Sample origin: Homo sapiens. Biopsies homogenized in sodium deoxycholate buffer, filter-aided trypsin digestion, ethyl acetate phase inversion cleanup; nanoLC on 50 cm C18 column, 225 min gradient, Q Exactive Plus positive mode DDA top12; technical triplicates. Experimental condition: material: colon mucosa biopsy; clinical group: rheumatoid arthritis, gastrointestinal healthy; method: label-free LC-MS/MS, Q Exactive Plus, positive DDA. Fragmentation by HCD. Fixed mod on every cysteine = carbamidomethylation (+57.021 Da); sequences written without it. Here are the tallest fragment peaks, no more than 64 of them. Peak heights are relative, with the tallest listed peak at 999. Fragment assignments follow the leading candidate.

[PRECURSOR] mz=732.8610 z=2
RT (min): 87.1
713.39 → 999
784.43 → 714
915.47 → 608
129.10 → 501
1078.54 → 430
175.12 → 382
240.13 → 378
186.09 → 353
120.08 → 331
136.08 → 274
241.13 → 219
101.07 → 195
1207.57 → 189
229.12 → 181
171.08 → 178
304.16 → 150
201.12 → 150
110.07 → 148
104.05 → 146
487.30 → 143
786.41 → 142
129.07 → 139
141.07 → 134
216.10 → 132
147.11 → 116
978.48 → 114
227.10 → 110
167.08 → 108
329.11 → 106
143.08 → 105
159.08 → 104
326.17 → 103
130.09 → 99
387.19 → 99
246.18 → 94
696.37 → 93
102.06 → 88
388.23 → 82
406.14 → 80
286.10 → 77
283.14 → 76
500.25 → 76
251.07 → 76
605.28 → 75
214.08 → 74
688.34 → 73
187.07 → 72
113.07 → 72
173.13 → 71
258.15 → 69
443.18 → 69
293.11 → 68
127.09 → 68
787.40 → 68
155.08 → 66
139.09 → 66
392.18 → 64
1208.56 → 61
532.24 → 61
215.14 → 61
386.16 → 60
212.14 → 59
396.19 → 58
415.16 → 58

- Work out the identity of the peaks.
  175.12 y1 +R
388.23 y3 +VN
487.30 y4 +V
713.39 y6 +PE
784.43 y7 +A
915.47 y8 +M
1078.54 y9 +Y
1207.57 y10 +E
258.15 b2 +[+43.0058]-TI
387.19 b3 +E
696.37 y6-NH3
240.13 b2-H2O
532.24 b4-H2O
201.12 int EV-CO
227.10 int PE
229.12 int EV
293.11 int EY
326.17 int PEV
102.06 immonium E
104.05 immonium M
136.08 immonium Y

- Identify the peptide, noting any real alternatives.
  [+43.0058]-TIEYMAPEVVNR [secure, 99%]

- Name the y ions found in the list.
  y1, y3, y4, y6, y7, y8, y9 and y10.

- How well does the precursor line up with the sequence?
  Compared with the calculated m/z (732.8612), the error amounts to -0.3 ppm.